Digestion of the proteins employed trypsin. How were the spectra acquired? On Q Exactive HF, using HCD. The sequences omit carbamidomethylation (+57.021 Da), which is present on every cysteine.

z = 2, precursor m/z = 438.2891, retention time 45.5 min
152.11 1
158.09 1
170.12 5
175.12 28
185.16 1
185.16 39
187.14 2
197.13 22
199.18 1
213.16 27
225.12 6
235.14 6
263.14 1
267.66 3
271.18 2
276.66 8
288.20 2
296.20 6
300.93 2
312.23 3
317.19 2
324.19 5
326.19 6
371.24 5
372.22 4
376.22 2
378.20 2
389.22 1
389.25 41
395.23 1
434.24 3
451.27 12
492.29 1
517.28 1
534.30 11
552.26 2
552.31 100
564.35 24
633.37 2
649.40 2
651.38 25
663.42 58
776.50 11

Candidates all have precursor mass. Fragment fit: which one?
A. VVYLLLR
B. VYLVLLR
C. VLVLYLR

Chosen: C (VLVLYLR). Compare the matched b and y ions: 3 for A, 5 for B and 8 for C.

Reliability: almost certain
Peak annotations:
* 158.09 = y1-NH3+
* 175.12 = y1+
* 185.16 = a2+
* 213.16 = b2+
* 271.18 = y2-NH3+
* 288.20 = y2+
* 312.23 = b3+
* 376.22 = internal VLY
* 434.24 = y3-NH3+
* 451.27 = y3+
* 564.35 = y4+
* 663.42 = y5+
* 776.50 = y6+